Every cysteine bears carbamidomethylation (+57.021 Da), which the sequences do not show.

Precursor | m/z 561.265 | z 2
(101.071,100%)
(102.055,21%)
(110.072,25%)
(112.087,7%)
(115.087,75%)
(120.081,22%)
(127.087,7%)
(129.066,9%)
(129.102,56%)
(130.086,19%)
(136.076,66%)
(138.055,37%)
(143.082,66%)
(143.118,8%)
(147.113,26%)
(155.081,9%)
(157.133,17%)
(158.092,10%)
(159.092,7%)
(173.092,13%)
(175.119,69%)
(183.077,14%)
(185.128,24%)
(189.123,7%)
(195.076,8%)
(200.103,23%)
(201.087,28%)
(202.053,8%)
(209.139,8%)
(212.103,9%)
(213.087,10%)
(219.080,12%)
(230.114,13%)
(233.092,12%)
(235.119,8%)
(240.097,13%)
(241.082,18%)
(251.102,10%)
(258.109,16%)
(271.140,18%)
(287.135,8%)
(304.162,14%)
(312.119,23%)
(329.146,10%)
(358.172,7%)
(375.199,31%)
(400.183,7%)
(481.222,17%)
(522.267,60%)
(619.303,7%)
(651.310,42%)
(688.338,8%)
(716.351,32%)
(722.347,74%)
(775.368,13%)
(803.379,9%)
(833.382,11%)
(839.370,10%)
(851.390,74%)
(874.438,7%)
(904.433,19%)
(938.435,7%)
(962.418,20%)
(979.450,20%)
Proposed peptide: AAQEAEFAER 0.99
Modified residues: none; Elemental formula: C47H72N14O18; Matched intensity: 62%; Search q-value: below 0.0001; Protein: Chromosome partition protein Smc (smc, A0ABR4RM07); Residues: 856-865; Precursor neutral mass: 1120.515 Da
Identified fragments: {"y1": 175.119, "y2": 304.162, "y3": 375.199, "y4": 522.267, "y5": 651.310, "y6": 722.347, "y7": 851.390, "y8": 979.450, "b2": 143.082, "b3": 271.140, "b4": 400.183, "y1-17": 158.092, "y2-17": 287.135, "y3-17": 358.172, "y7-18": 833.382, "y8-17": 962.418, "y8-18^2+": 481.222, "a2": 115.087, "int EA-28": 173.092, "int EA-18": 183.077, "int AQ": 200.103, "int EA": 201.087, "int QE-28": 230.114, "int QE-18": 240.097, "int QE": 258.109, "int AQE": 329.146, "imm Q": 101.071, "imm E": 102.055, "imm R-17": 112.087, "imm F": 120.081}

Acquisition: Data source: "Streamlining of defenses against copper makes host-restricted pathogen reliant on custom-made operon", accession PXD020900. Sample species: Bordetella bronchiseptica. Experimental condition: material: cells; medium: Stainer-Scholte medium. The proteins underwent trypsin digestion. Note that the instrument was Q Exactive.